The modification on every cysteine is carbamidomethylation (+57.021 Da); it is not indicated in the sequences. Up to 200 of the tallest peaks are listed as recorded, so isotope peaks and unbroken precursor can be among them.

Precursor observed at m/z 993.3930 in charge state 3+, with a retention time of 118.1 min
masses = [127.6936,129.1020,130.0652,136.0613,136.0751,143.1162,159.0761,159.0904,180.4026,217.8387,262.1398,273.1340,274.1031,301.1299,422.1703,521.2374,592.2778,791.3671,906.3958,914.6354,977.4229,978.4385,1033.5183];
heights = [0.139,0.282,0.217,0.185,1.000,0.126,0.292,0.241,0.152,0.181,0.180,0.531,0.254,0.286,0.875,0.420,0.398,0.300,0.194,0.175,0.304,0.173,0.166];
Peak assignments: 262.14 -> y2 +DK; 422.17 -> y3 +C; 521.24 -> y4 +V; 592.28 -> y5 +A; 791.37 -> y7 +AQ; 906.40 -> y8 +D; 977.42 -> y9 +A; 301.13 -> b2 +NW; 129.10 -> y1-H2O; 273.13 -> a2; 159.08 -> int. SA; 274.10 -> int. SAD; 136.08 -> imm Y; 159.09 -> imm W
Possible peptides:
1. NWEEDDDTEYCSASADLADAQAVCDK - very likely, 90%
Mods: only the fixed ones; Calculated mass: 2977.1502 Da; Precursor error: +2.3 ppm; Matched intensity: 79%; Neutral mass: 2977.157 Da; Order not shown by the fragments: N1-W2, E3-L17, A20-Q21, D25-K26

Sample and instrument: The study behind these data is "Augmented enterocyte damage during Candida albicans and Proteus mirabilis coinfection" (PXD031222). Species listed for the study: Candida albicans and Proteus mirabilis HI4320. Sample conditions: strain: HI4320; medium: KBM cell culture medium; treatment: none (unconditioned medium); time: 5 h. The enzyme used for digestion was trypsin. The spectra were recorded on Q Exactive HF.